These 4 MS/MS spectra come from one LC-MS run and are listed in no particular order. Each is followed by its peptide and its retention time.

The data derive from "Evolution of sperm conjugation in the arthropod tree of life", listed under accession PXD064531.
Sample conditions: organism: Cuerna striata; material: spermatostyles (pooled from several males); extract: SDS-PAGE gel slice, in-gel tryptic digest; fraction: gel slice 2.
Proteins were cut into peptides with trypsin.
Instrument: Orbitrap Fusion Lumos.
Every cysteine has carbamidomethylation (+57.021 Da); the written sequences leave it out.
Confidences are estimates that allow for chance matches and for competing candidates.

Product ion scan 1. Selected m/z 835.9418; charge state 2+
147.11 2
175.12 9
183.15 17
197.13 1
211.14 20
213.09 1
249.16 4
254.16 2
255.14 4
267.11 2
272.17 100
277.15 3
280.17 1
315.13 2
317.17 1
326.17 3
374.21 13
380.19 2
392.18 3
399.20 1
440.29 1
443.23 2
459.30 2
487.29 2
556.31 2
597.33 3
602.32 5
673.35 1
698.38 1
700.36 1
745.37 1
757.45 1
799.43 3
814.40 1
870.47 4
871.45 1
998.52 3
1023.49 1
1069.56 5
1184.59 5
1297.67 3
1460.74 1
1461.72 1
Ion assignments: y1 +R = 175.12, y2 +P = 272.17, y5 +PLD = 597.33, y6 +T = 698.38, y7 +T = 799.43, y8 +A = 870.47, y9 +Q = 998.52, y10 +A = 1069.56, y11 +D = 1184.59, y12 +L = 1297.67, y13 +Y = 1460.74, b2 +PL = 211.14, b3 +Y = 374.21, b4 +L = 487.29, b5 +D = 602.32, b6 +A = 673.35, y2-H2O = 254.16, y2-NH3 = 255.14, a2 = 183.15, a4 = 459.30, DP internal = 213.09, LY-CO internal = 249.16, LY internal = 277.15, DAQ internal = 315.13, PLD internal = 326.17, YLD internal = 392.18
Proposed peptide: PLYLDAQATTPLDPR
Certainty: confident
RT (min): 82.8

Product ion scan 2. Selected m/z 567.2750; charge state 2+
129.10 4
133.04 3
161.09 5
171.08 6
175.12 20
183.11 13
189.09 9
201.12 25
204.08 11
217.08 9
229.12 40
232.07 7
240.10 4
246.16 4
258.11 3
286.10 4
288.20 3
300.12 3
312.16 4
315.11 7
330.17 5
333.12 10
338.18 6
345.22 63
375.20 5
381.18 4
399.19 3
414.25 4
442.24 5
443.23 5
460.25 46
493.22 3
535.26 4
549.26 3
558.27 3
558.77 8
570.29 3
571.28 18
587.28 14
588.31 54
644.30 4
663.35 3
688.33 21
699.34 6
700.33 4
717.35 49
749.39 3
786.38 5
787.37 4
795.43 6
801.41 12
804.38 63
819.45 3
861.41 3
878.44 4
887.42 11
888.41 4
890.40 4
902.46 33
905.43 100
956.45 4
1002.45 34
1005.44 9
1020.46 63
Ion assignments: y1 +R = 175.12, y2 +I = 288.20, y3 +G = 345.22, y4 +N[Deamidated] = 460.25, y5 +Q = 588.31, y6 +E = 717.35, y7 +S = 804.38, y8 +T = 905.43, y9 +D = 1020.46, b2 +LD = 229.12, b3 +T = 330.17, y4-H2O = 442.24, y4-NH3 = 443.23, y5-NH3 = 571.28, y6-H2O = 699.34, y6-NH3 = 700.33, y7-H2O = 786.38, y8-H2O = 887.42, y8-NH3 = 888.41, y9-H2O = 1002.45, b3-H2O = 312.16, b4-H2O = 399.19, a2 = 201.12, precursor-H2O++ = 558.27, TS-CO internal = 161.09, TS-H2O internal = 171.08, TS internal = 189.09, DT internal = 217.08, EQ-H2O internal = 240.10, EQ internal = 258.11
Proposed peptide: LDTSEQN[Deamidated]GIR
Certainty: confident
RT (min): 38.6

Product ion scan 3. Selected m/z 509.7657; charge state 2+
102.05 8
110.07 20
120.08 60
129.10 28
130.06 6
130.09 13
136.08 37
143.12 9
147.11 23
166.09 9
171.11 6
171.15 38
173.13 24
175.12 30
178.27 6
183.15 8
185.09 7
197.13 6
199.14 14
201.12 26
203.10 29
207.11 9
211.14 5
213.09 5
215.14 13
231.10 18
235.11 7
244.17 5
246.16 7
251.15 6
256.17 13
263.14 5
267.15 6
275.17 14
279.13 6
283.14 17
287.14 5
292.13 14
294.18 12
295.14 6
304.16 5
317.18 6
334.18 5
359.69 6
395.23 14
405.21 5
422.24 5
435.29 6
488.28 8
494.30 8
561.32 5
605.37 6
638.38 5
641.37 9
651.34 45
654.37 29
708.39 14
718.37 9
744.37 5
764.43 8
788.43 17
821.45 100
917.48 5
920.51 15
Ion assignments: y1 +K = 147.11, y2 +F = 294.18, y3 +T = 395.23, y4 +V = 494.30, y5 +F = 641.37, y6 +F = 788.43, y7 +E = 917.48, b2 +TE = 231.10, y1-H2O = 129.10, y1-NH3 = 130.09, b2-H2O = 213.09, a2 = 203.10, imm(E) = 102.05, imm(F) = 120.08
Proposed peptide: TEFFVTFK
Certainty: confident
RT (min): 83.8

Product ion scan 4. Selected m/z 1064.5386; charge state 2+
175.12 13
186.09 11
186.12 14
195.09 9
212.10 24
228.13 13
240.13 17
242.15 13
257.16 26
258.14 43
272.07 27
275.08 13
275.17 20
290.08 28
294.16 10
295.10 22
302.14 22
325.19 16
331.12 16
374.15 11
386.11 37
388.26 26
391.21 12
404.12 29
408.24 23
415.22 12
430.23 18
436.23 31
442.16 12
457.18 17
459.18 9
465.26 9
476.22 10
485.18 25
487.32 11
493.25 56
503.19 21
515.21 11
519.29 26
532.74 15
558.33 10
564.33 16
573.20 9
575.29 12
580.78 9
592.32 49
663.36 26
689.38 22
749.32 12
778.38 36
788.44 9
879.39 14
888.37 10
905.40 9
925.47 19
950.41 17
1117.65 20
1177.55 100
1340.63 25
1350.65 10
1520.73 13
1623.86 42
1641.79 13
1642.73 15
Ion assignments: y2 +QK = 275.17, y3 +I = 388.26, y4 +V = 487.32, y6 +SD = 689.38, y7 +V = 788.44, b2 +AN = 186.09, b4 +LH = 436.23, b5 +G = 493.25, b6 +V = 592.32, b7 +A = 663.36, b8 +N[Deamidated] = 778.38, b11++ +GDN = 532.74, b12 +L = 1177.55, b13 +Y = 1340.63, y2-H2O = 257.16, y2-NH3 = 258.14, b5-NH3 = 476.22, b6-NH3 = 575.29, b12-NH3++ = 580.78, a4 = 408.24, a6 = 564.33, GVA internal = 228.13, HGV internal = 294.16, VSD internal = 302.14
Proposed peptide: ANLHGVAN[Deamidated]GDNLYVSDVIQK
Certainty: confident
RT (min): 73.6